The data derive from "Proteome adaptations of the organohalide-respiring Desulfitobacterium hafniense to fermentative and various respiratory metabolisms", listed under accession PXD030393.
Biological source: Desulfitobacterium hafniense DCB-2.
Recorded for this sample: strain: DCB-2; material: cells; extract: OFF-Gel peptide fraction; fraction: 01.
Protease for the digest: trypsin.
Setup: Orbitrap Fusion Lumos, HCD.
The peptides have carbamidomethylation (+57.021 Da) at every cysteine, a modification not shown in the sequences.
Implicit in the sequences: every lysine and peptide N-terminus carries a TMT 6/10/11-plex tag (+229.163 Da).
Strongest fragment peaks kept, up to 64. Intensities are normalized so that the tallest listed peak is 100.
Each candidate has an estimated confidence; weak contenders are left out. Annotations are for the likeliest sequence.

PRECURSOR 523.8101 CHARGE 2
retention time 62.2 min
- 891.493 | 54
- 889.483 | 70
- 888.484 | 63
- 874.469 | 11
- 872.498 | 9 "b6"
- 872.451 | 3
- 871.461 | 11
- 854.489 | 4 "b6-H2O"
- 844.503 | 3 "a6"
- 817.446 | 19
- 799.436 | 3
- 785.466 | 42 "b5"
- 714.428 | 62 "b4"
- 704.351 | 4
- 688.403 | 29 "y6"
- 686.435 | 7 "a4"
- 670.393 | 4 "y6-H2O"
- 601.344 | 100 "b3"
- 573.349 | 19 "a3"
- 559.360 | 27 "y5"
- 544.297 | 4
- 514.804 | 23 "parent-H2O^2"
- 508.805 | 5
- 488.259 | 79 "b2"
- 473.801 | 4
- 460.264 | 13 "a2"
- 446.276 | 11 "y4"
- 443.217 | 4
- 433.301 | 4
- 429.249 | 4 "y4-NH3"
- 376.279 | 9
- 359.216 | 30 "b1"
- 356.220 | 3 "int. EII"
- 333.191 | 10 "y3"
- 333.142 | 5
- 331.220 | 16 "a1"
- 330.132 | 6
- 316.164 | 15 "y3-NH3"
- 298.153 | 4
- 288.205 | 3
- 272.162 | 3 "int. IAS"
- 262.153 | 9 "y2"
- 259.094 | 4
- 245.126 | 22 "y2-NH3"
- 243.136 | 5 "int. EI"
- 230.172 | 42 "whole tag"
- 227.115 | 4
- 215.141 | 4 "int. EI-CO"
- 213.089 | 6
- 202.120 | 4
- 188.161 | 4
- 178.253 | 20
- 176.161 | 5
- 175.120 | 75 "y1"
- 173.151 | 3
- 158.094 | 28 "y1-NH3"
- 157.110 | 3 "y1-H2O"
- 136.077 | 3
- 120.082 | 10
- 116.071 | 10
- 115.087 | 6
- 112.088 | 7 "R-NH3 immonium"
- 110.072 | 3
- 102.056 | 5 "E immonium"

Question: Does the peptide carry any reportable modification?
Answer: No reportable modification.

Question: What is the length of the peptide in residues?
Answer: 7 amino acid residues.

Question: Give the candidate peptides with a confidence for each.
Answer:
1) EEIIASR - secure

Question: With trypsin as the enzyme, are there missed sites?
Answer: Zero.